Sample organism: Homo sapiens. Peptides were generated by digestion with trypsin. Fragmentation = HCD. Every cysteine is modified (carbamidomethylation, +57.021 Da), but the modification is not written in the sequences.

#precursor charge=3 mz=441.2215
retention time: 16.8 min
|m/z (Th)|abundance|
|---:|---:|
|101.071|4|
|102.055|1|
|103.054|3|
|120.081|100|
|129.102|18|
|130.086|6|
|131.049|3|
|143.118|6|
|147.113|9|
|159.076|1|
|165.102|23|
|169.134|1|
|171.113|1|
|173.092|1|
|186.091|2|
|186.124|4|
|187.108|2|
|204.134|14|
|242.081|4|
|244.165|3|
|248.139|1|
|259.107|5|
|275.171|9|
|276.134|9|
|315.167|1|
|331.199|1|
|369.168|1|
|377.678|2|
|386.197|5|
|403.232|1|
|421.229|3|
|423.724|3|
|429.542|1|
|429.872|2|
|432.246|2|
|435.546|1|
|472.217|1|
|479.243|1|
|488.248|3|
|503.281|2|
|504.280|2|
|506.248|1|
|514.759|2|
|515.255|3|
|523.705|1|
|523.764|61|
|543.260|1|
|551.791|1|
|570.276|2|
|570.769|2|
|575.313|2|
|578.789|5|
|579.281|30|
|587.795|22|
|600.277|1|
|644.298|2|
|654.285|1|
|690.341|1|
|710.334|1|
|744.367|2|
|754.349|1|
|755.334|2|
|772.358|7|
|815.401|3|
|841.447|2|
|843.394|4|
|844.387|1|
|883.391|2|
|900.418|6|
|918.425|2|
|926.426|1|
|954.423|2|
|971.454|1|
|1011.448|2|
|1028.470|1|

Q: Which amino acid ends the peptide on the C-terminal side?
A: K = lysine.

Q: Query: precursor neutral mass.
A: The calculation (m/z − 1.00728) × 3 returns 1320.643 Da.

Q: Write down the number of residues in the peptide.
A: The peptide has 12 residues.

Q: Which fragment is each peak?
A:
m/z 101.07: imm(Q)
m/z 102.06: imm(E)
m/z 120.08: imm(F)
m/z 129.10: y1-H2O
m/z 130.09: y1-NH3
m/z 147.11: y1
m/z 173.09: AT internal
m/z 186.12: y2-H2O
m/z 187.11: y2-NH3
m/z 204.13: y2
m/z 248.14: a2
m/z 259.11: b2-NH3
m/z 275.17: y3
m/z 276.13: b2
m/z 403.23: y4
m/z 423.72: y8++
m/z 435.55: precursor-NH3+++
m/z 472.22: AERD internal
m/z 479.24: y9-H2O++
m/z 488.25: y9++
m/z 504.28: y5
m/z 514.76: y10-H2O++
m/z 515.26: y10-NH3++
m/z 523.76: y10++
m/z 575.31: y6
m/z 578.79: y11-H2O++
m/z 587.80: y11++
m/z 690.34: y7

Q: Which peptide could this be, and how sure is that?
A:
  FQAERDATQAGK 0.99

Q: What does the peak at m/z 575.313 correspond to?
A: The peak at m/z 575.313 is y6: the last 6 residues (ATQAGK), charge 1+.

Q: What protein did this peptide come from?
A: Islet cell autoantigen 1-like protein (ICA1L, Q8NDH6), residues 93 to 104.

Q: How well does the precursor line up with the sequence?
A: Taking 441.2214 as the calculated m/z, the error equals +0.3 ppm.

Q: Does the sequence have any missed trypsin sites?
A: Yes, 1; the enzyme did not cut after R5.